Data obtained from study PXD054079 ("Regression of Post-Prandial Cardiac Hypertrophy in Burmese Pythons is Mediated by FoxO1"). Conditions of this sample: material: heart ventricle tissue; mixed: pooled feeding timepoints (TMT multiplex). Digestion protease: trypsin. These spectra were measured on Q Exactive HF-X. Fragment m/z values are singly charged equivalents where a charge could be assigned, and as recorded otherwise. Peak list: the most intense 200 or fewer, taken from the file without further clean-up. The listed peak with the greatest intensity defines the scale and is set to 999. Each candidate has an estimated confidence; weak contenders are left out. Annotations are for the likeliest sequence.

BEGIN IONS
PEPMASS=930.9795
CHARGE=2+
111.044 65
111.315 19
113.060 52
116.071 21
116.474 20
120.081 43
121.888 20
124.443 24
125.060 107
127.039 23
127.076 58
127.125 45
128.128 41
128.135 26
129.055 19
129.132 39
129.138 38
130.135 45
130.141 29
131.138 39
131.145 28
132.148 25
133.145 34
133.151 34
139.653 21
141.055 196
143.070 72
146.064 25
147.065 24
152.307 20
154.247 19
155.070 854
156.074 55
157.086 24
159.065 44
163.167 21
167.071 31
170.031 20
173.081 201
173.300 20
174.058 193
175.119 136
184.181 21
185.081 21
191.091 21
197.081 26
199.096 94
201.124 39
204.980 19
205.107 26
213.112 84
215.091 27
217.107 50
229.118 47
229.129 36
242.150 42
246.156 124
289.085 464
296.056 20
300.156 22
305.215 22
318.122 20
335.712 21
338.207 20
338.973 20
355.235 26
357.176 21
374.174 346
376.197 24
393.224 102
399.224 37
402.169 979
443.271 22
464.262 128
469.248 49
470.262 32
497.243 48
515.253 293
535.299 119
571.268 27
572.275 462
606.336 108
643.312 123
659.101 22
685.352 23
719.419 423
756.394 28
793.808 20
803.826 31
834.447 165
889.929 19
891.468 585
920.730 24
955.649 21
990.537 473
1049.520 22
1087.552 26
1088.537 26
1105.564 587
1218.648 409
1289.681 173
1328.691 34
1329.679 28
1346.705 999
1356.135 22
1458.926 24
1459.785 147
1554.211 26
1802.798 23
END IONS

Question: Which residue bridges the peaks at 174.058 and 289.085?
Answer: The gap amounts to 115.027; the matching residue is aspartate (D) at residue mass 115.027.

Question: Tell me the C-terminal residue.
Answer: That is arginine (R).

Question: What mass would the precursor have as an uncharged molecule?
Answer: 1859.944 Da = 2 × (m/z − 1.00728).

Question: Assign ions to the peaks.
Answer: 120.081 imm F, 127.125 reporter ion, 128.128 reporter ion, 128.135 reporter ion, 129.132 reporter ion, 129.138 reporter ion, 130.135 reporter ion, 130.141 reporter ion, 131.138 reporter ion, 131.145 reporter ion, 132.148 reporter ion, 133.145 reporter ion, 133.151 reporter ion, 146.064 a1, 174.058 b1, 175.119 y1, 201.124 internal-DL-28, 229.118 internal-DL, 229.129 y2-17, 242.150 internal-IGA, 246.156 y2, 289.085 b2, 300.156 internal-ALD, 355.235 internal-LIGA, 357.176 internal-GALD, 374.174 a3, 376.197 y3-17, 393.224 y3, 399.224 internal-DLIG, 402.169 b3, 464.262 y4, 497.243 b4-18, 515.253 b4, 535.299 y5, 572.275 b5, 606.336 y6, 643.312 b6, 719.419 y7, 756.394 b7, 834.447 y8, 891.468 y9, 990.537 y10, 1087.552 y11-18, 1088.537 y11-17, 1105.564 y11, 1218.648 y12, 1289.681 y13, 1328.691 y14-18, 1346.705 y14, 1459.785 y15

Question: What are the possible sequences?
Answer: [Acetyl]-MDLIGALDVGDLAAAFAR
Certainty: high, 99%

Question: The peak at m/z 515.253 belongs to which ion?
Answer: Ion b4 is the peak at m/z 515.253: the first 4 residues (MDLI), charge 1+.

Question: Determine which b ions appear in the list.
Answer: b1, b2, b3, b4, b5, b6 and b7.